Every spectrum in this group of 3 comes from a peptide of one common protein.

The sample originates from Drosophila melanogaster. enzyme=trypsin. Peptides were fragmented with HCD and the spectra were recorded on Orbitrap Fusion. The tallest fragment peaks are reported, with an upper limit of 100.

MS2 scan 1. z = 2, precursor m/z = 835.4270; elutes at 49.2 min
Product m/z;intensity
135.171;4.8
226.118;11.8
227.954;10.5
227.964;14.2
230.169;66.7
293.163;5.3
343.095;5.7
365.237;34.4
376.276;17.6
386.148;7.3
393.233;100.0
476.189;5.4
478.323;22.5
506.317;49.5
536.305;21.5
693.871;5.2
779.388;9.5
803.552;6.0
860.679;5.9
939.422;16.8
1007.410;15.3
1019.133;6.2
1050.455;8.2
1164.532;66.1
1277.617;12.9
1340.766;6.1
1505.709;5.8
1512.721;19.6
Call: (tmt)-YIPQC(cam)NEC(cam)K(tmt) [99%]
Peak annotations:
226.118 → int. PQ
230.169 → whole tag
365.237 → a1
376.276 → y1
386.148 → int. PQC(cam)
393.233 → b1
478.323 → a2
506.317 → b2
536.305 → y2
779.388 → y4
939.422 → y5
1050.455 → y6-NH3
1164.532 → y7
1277.617 → y8

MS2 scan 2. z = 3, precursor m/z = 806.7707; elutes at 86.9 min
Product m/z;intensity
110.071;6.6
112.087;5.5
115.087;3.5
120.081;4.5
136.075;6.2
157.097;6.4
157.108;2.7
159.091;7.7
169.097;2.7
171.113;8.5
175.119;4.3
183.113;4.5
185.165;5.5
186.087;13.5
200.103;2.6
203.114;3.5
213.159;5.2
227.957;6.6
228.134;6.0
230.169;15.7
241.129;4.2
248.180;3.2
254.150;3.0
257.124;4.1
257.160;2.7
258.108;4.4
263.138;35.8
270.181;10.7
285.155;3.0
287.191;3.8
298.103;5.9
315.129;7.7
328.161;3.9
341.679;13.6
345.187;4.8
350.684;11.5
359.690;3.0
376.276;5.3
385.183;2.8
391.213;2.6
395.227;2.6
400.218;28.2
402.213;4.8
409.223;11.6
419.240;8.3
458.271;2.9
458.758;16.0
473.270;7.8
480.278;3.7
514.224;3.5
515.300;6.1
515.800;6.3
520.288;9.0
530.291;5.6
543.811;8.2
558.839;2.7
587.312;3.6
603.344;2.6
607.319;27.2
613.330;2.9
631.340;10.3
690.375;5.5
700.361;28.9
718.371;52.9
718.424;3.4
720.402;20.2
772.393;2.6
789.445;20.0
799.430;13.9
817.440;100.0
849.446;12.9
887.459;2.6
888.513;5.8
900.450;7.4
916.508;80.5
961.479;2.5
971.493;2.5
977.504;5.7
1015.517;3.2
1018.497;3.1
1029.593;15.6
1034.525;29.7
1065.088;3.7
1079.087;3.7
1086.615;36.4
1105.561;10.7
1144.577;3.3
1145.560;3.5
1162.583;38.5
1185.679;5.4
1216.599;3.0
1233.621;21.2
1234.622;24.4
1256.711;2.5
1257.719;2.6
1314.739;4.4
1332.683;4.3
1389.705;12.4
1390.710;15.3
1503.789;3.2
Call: (tmt)-GWGTSVVIGVAGAGQEISTRPF [99%]
Peak annotations:
112.087 → imm. R-NH3
120.081 → imm. F
157.097 → int. GV
159.091 → imm. W
171.113 → int. IG
185.165 → int. VI-CO
186.087 → int. GQ
200.103 → int. AGA
213.159 → int. VI
228.134 → int. GVA
230.169 → whole tag
257.124 → int. AGQ
258.108 → int. QE
263.138 → y2
270.181 → int. VIG
285.155 → int. GVAG
287.191 → b1
315.129 → int. GQE
345.187 → int. STR
402.213 → y3-NH3
419.240 → y3
458.271 → int. ISTR
473.270 → b2
520.288 → y4
530.291 → b3
603.344 → a4
607.319 → y5
613.330 → b4-H2O
631.340 → b4
690.375 → a5
700.361 → b5-H2O
718.371 → b5
720.402 → y6
789.445 → a6
799.430 → b6-H2O
817.440 → b6
849.446 → y7
888.513 → a7
916.508 → b7
977.504 → y8
1029.593 → b8
1034.525 → y9
1086.615 → b9
1105.561 → y10
1144.577 → y11-H2O
1145.560 → y11-NH3
1162.583 → y11
1185.679 → b10
1216.599 → y12-NH3
1233.621 → y12
1234.622 → y12 iso1
1256.711 → b11
1257.719 → b11 iso1
1332.683 → y13
1389.705 → y14
1390.710 → y14 iso1

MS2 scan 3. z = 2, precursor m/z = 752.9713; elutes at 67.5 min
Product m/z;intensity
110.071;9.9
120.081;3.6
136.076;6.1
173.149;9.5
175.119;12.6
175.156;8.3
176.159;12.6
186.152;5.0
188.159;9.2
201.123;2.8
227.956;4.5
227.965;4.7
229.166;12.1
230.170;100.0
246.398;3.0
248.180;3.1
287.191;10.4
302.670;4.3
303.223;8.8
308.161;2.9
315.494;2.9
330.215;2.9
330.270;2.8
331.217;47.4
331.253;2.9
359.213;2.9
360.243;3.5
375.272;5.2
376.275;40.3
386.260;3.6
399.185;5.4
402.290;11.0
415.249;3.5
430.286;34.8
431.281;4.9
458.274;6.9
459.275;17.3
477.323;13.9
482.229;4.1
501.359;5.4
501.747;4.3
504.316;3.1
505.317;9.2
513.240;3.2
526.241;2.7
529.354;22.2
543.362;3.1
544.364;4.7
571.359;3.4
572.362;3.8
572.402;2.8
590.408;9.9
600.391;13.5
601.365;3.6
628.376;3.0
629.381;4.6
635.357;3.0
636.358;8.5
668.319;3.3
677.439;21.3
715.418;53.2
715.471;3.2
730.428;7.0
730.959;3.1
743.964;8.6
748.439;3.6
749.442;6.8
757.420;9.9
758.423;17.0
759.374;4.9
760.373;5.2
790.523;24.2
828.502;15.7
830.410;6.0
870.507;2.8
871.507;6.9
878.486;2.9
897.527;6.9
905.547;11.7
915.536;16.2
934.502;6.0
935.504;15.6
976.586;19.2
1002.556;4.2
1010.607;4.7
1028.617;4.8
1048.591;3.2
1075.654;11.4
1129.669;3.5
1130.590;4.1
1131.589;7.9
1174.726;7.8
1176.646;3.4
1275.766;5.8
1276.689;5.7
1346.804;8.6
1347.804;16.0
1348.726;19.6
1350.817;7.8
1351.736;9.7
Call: (tmt)-TVVADISLTK(tmt) [99%]
Peak annotations:
201.123 → int. IS
230.170 → whole tag
303.223 → a1
331.217 → b1
376.275 → y1
402.290 → a2
430.286 → b2
477.323 → y2
501.359 → a3
529.354 → b3
572.402 → y3-H2O
590.408 → y3
600.391 → b4
677.439 → y4
715.418 → b5
743.964 → prec-H2O 2+
790.523 → y5
828.502 → b6
897.527 → b7-H2O
905.547 → y6
915.536 → b7
976.586 → y7
1010.607 → b8-H2O
1028.617 → b8
1075.654 → y8
1129.669 → b9
1174.726 → y9

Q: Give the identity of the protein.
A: Alcohol dehydrogenase class-3 (Fdh, P46415).

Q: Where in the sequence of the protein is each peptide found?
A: YIPQCNECK (96-104), TVVADISLTK (153-162), GWGTSVVIGVAGAGQEISTRPF (290-311).

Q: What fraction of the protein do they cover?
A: A total of 41 of 379 residues (11%).